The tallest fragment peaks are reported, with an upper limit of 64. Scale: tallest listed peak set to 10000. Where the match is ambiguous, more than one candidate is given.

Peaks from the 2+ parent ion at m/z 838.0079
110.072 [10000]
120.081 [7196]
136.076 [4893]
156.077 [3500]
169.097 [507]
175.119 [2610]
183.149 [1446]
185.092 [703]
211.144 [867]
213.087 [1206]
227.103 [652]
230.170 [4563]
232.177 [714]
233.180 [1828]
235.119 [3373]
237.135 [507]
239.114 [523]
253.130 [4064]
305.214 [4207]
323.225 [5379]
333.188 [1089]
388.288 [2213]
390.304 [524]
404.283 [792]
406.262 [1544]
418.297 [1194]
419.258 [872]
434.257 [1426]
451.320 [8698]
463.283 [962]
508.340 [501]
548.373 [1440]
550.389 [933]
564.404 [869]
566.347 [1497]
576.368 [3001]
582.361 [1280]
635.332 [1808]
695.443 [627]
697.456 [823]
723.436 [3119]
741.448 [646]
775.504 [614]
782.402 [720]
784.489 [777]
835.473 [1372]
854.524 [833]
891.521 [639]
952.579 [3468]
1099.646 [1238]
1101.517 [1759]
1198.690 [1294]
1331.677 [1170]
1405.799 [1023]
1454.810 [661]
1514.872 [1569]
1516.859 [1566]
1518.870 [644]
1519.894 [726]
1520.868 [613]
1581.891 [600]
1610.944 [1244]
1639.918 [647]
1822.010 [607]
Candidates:
1. [TMTpro]-TGIFPASFVK[TMTpro] (0.99)
PTMs: a TMTpro tag on the N-terminus and a TMTpro tag on K10
Theoretical neutral mass: 1674.0002 Da
Precursor error: +0.6 ppm
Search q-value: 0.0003
Annotation:
451.320: y1
550.389: y2
697.456: y3
784.489: y4
952.579: y6
1099.646: y7
406.262: b1
463.283: b2
576.368: b3
723.436: b4
891.521: b6
419.258: y5-H2O(2+)
548.373: a3
695.443: a4
120.081: imm F
305.214: whole tag

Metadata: Source organism: Python bivittatus. Sample conditions: material: heart ventricle tissue; mixed: pooled feeding timepoints (TMT multiplex). Proteins were subjected to digestion with trypsin. The mass spectrometer was Q Exactive HF-X. Fragment m/z values are singly charged equivalents where a charge could be assigned, and as recorded otherwise.